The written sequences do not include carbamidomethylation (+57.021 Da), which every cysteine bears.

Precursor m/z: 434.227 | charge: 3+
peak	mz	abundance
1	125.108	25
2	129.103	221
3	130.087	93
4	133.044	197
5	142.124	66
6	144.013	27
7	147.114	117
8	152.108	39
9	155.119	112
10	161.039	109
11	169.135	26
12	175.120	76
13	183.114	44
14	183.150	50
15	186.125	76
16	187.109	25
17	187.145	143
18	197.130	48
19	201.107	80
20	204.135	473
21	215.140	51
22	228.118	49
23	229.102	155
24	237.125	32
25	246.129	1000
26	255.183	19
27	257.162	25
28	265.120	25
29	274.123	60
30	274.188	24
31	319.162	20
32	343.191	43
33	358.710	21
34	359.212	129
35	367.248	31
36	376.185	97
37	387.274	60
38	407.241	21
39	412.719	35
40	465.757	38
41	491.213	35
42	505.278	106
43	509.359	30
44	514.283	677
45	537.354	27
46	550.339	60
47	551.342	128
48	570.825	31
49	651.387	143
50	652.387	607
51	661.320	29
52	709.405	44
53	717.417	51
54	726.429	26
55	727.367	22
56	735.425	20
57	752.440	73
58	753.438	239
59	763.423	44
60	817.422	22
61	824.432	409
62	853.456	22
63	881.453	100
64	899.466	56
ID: CLPIRGIDGN(deam)GK
Estimated confidence: confident
Bond coverage: 10 of 11; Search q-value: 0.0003; Measured neutral mass: 1299.659 Da
Annotated peaks: y1+ at 147.11; y2+ at 204.14; y3+ at 319.16; y4+ at 376.19; y5+ at 491.21; y7+ at 661.32; y8+ at 817.42; y9++ at 465.76; y10++ at 514.28; y10+++ at 343.19; y11++ at 570.83; b2+ at 274.12; y1-H2O+ at 129.10; y1-NH3+ at 130.09; y2-H2O+ at 186.13; y2-NH3+ at 187.11; y10-H2O++ at 505.28; a1+ at 133.04; a2+ at 246.13; internal PIR at 367.25; internal PIRGI at 537.35

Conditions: Digestion protease: trypsin. MS2 spectra: HCD, acquired on Orbitrap Exploris 480.